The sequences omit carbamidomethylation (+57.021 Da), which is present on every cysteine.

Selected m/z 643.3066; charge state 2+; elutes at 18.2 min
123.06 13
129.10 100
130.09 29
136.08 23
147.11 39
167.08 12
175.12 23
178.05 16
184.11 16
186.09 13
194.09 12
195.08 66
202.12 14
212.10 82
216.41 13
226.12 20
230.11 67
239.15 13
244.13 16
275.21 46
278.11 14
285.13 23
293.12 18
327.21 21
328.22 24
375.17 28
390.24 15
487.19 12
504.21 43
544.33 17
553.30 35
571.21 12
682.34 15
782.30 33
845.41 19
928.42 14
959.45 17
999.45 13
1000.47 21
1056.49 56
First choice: TQPNYEYDKK
Confidence in the match: 0.99
Modifications: none
Elemental formula: C57H84N14O20
Calculated mass: 1284.5986 Da
Matched intensity: 68%
Bonds covered: 8 of 9
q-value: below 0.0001
Protein: Exported protein (PMI2036, B4F0Q4)
Observed mass: 1284.599 Da
Residues whose order the peaks leave open: T1-Q2
Fragment matches: {"y1-H2O": 129.10, "y1-NH3": 130.09, "Imm-Y": 136.08, "y1": 147.11, "a2": 202.12, "b2-H2O": 212.10, "internal QP": 226.12, "b2": 230.11, "internal DK": 244.13, "y2": 275.21, "internal NY": 278.11, "internal YE": 293.12, "internal PNY": 375.17, "y3": 390.24, "internal PNYE": 504.21, "y4": 553.30, "internal YEYD": 571.21, "y5": 682.34, "internal PNYEYD": 782.30, "y6": 845.41, "y7": 959.45, "y8": 1056.49}

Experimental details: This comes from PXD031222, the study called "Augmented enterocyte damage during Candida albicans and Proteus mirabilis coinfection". Species in the dataset: Candida albicans and Proteus mirabilis HI4320. Sample details: strain: HI4320; medium: KBM cell culture medium; treatment: none (unconditioned medium); time: 5 h. The enzyme used for digestion was trypsin. Acquisition instrument: Q Exactive HF.